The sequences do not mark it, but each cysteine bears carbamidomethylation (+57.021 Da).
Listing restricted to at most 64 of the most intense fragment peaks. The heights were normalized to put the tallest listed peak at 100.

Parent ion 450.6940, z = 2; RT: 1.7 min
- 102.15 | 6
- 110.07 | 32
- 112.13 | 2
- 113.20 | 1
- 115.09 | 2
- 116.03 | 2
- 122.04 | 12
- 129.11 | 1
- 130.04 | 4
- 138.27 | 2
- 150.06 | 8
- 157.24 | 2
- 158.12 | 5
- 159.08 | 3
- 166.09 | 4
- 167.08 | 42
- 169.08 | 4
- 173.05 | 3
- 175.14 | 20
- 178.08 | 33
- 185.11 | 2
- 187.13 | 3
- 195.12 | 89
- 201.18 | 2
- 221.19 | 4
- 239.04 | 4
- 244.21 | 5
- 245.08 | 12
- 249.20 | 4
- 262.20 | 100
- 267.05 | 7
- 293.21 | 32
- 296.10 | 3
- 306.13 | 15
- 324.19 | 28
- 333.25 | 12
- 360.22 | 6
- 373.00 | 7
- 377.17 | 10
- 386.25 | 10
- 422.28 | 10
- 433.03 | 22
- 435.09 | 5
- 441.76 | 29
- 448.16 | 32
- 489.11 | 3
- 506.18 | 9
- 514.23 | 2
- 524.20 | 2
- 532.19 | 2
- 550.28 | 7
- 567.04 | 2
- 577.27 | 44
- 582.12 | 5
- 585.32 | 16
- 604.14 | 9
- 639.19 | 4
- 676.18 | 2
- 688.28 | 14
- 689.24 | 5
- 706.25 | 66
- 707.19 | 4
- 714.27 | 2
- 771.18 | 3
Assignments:
- y(1), 175.14
- y(2), 262.20
- y(3), 377.17
- y(5), 577.27
- y(6), 706.25
- y(7)^2+, 422.28
- b(2), 195.12
- b(3), 324.19
- b(5), 524.20
- b(6), 639.19
- y(1)-NH3, 158.12
- y(2)-H2O, 244.21
- y(3)-NH3, 360.22
- y(4)-NH3, 489.11
- y(6)-H2O, 688.28
- b(3)-H2O, 306.13
- a(2), 167.08
- a(3), 296.10
- y(4) or b(5)-H2O, 506.18
- prec-H2O^2+, 441.76
- H immonium, 110.07
- y(6) isotope, 707.19
Leading candidate: GHEAEDSR
Match probability: 99%
Alternative assignments: none close
Molecular formula: C34H53N13O16; Calculated mass: 899.3733 Da; Precursor mass error: +0.1 ppm; Matched intensity: 64%; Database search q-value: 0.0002; Residues whose order the peaks leave open: A4-E5

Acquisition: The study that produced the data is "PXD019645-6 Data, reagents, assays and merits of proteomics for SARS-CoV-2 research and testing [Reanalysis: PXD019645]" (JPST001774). Peptides were produced with trypsin as the protease. Instrument | Orbitrap Fusion Lumos. MS2 resolution: low (0.5 m/z tolerance).